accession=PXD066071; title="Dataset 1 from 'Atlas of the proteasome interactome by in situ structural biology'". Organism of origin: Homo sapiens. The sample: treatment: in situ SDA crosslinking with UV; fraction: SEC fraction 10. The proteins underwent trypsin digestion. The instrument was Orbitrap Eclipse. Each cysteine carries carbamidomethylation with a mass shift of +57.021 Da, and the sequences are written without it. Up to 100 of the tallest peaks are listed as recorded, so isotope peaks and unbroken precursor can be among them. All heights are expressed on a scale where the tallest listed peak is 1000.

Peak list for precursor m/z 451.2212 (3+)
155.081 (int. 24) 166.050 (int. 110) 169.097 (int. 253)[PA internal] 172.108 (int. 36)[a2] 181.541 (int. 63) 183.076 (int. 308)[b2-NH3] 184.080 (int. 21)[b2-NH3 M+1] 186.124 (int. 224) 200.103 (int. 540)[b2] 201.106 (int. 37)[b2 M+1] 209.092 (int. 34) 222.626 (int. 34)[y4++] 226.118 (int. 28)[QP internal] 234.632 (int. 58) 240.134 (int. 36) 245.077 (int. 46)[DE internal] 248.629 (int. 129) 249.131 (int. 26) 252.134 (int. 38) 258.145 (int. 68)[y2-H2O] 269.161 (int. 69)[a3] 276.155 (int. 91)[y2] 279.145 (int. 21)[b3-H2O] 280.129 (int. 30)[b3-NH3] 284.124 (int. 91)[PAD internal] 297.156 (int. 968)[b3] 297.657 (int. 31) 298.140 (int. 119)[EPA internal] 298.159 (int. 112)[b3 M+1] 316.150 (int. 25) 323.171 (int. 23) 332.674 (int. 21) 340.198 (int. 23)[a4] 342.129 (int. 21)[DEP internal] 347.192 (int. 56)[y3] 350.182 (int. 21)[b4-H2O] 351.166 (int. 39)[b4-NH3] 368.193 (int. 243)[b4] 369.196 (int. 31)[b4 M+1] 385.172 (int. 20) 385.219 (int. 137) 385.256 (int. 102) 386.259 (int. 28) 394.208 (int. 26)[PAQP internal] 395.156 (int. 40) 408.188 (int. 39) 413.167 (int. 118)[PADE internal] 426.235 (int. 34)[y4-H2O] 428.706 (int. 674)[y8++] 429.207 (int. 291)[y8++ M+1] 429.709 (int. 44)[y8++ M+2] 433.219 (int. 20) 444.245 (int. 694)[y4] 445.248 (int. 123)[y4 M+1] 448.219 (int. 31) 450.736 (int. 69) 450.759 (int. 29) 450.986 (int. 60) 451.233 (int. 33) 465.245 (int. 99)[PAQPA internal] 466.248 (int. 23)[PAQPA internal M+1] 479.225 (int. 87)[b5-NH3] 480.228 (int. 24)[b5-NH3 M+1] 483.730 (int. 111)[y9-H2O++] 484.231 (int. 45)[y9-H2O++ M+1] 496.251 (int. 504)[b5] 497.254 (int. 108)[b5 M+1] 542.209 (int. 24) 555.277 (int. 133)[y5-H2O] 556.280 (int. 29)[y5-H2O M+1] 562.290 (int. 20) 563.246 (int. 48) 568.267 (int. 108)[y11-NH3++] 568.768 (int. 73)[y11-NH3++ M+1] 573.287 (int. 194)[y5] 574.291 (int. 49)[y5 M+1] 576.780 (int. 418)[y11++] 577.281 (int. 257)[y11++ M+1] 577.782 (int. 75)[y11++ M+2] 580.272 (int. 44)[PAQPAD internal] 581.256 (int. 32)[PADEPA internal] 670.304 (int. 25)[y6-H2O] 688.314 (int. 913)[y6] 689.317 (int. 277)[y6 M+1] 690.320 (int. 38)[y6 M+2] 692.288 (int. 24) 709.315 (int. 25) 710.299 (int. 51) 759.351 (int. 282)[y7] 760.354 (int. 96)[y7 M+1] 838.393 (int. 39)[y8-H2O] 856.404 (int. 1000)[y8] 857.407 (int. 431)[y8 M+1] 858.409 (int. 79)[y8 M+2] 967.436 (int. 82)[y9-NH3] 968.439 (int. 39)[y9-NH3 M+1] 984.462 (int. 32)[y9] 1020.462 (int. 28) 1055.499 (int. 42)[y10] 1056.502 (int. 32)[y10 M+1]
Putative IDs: {"AQPAQPADEPAEK": "99%"}
Chemical formula: C57H90N16O22
Monoisotopic mass: 1350.6416 Da
Precursor error: +0.2 ppm
Explained intensity: 87%
Backbone bonds with an ion: 10 of 12
Protein match: Proteasome subunit alpha type-1 (PSMA1, P25786)
Location: 244-256
Protein's organism: Homo sapiens
Precursor neutral mass: 1350.642 Da
Residues whose order the peaks leave open: A1-Q2, E12-K13